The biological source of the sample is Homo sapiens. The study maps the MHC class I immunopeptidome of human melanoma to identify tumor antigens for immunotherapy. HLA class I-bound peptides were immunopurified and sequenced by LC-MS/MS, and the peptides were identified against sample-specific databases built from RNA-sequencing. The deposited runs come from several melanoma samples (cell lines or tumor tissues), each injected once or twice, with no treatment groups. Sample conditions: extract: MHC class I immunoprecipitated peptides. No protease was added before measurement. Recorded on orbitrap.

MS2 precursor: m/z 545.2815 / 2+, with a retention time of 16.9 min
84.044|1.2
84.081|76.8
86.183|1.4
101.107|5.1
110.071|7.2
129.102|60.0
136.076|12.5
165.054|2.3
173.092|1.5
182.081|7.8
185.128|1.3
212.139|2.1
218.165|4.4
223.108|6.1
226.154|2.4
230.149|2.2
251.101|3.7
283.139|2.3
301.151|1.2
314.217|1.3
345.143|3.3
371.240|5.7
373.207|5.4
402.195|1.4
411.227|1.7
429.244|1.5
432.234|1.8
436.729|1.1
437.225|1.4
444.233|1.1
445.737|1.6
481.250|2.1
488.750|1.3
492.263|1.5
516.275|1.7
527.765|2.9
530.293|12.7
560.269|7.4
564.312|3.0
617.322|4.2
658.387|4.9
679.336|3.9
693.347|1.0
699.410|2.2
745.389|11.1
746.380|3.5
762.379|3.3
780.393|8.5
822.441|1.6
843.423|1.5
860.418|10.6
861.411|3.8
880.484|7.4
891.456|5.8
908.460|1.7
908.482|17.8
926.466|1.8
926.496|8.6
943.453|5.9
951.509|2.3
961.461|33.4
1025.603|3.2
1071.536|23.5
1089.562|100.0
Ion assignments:
84.08,imm K-NH3
101.11,a1
136.08,imm Y
182.08,y1
212.14,b2-H2O
230.15,b2
301.15,int(DGK)
314.22,int(GKK)
345.14,y2
402.20,b4
429.24,int(DGKK)
445.74,b8-H2O²⁺
530.29,b5
560.27,y4
658.39,b6
745.39,y6
860.42,y7
880.48,a8
891.46,b8-NH3
908.48,b8
943.45,y8-H2O
961.46,y8
1089.56,precursor
Candidate: KTDGKKSYY
Assignment confidence: secure, 99%
PTMs: none
Error: -1.6 ppm
Bond coverage: 8 of 8
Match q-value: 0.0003
Protein: DNA (cytosine-5)-methyltransferase 1 (DNMT1, P26358)
Location: 739-747
Species: Homo sapiens
Measured neutral mass: 1088.548 Da
Order taken from the database: none